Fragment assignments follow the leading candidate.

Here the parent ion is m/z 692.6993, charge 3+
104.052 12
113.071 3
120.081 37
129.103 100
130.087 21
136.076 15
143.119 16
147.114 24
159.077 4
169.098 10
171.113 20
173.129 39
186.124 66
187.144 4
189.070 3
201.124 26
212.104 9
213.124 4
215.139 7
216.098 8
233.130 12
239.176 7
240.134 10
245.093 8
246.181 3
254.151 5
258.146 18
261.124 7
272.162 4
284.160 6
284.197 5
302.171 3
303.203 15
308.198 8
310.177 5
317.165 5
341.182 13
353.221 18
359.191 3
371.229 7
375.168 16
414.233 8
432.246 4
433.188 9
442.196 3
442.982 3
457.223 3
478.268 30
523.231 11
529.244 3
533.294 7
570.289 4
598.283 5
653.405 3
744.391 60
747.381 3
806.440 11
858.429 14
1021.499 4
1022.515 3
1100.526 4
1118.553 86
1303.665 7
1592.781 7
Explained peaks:
- y1, 147.114
- y2, 246.181
- y3, 303.203
- y4, 432.246
- y5, 533.294
- y7, 744.391
- y8, 858.429
- y9, 1021.499
- y10, 1118.553
- y12, 1303.665
- y15, 1592.781
- b2, 171.113
- b3, 284.197
- b4, 371.229
- y1-H2O, 129.103
- y1-NH3, 130.087
- y4-H2O, 414.233
- y5-H2O 2+, 258.146
- b4-H2O, 353.221
- a2, 143.119
- int(TG), 159.077
- int(IS-CO), 173.129
- int(GK), 186.124
- int(LT-CO), 187.144
- int(GM), 189.070
- int(IS), 201.124
- int(NP), 212.104
- int(LT), 215.139
- int(NT), 216.098
- int(PY-CO), 233.130
- int(LTG-H2O), 254.151
- int(PY), 261.124
- int(LTG), 272.162
- int(SLT-H2O), 284.160
- int(SLT), 302.171
- int(MGK), 317.165
- int(SLTG), 359.191
- int(PYN), 375.168
- int(PNTE), 442.196
- int(PNTEGV), 598.283
- Imm-M, 104.052
- Imm-Y, 136.076
Peptide: LGISLTGMGKPYNPNTEGVK (prob. 99%)
Calculated monoisotopic mass: 2075.0721 Da; Precursor mass error: +1.9 ppm; Cleavages seen: 14 of 19; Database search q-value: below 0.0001; Neutral mass: 2075.076 Da

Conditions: Enzyme: trypsin. The peptides were measured on Q Exactive.